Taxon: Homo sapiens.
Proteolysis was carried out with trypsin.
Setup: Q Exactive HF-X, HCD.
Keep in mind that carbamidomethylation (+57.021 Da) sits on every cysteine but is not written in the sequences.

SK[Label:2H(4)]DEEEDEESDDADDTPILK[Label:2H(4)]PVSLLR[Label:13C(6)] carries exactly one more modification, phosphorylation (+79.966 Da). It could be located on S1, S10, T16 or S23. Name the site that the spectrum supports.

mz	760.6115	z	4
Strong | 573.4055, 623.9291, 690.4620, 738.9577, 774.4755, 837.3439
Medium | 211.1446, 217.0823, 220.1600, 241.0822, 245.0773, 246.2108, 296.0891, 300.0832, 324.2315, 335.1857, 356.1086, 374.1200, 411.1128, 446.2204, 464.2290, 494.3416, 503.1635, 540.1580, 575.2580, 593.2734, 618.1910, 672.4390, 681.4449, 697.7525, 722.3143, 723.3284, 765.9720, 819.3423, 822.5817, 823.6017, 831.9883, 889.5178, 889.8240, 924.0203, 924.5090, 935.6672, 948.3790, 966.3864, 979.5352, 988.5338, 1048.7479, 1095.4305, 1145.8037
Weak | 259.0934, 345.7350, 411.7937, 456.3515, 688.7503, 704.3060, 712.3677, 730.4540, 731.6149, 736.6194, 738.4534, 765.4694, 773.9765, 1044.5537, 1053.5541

The site that agrees with y11^2 at 623.9291, y13^2 at 738.9577 and y14^2 at 774.4755 is S10 and not T16. Fits S10, not S1: b5 at 593.2734, b7 at 837.3439 and b8 at 966.3864. The modification must be on S10, not on S23, to fit y6 at 690.4620, y13^2 at 738.9577 and y14^2 at 774.4755. The modification is placed on S10, which gives SK[Label:2H(4)]DEEEDEES[Phospho]DDADDTPILK[Label:2H(4)]PVSLLR[Label:13C(6)].

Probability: 99%
Matched peaks: 494.34 is y4, 690.46 is y6 +PV, 345.74 is y6^2, 822.58 is y7 +K[Label:2H(4)], 411.79 is y7^2, 935.67 is y8 +L, 1048.75 is y9 +I, 1145.80 is y10 +P, 573.41 is y10^2, 623.93 is y11^2 +T, 681.44 is y12^2 +D, 738.96 is y13^2 +D, 774.48 is y14^2 +A, 831.99 is y15^2 +D, 220.16 is b2 +SK[Label:2H(4)], 335.19 is b3 +D, 464.23 is b4 +E, 593.27 is b5 +E, 722.31 is b6 +E, 837.34 is b7 +D, 966.39 is b8 +E, 1095.43 is b9 +E, 765.47 is y14-H2O^2, 924.02 is y17-H3PO4^2, 988.53 is y18-H3PO4^2, 446.22 is b4-H2O, 575.26 is b5-H2O, 704.31 is b6-H2O, 948.38 is b8-H2O, 697.75 is b12-H3PO4^2, 211.14 is internal PI, 217.08 is internal DT, 241.08 is internal EE-H2O, 245.08 is internal DE, 246.21 is internal LK[Label:2H(4)], 259.09 is internal EE, 324.23 is internal PIL, 356.11 is internal DEE-H2O, 374.12 is internal DEE, 456.35 is internal PILK[Label:2H(4)], 503.16 is internal DEEE, 765.97 is y14-H2O^2 iso1